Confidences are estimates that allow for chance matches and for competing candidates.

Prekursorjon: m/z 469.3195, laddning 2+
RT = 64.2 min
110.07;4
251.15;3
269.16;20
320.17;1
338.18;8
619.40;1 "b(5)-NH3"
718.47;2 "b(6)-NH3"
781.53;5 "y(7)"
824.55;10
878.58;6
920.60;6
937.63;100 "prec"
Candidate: RPIRIVAL - 0.60
Precursor neutral mass: 936.624 Da

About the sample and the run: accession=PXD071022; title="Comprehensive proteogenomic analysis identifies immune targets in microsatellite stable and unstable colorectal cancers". This one is from Homo sapiens. Take into account that no protease digestion was applied to these peptides. Instrument used: Orbitrap Ascend.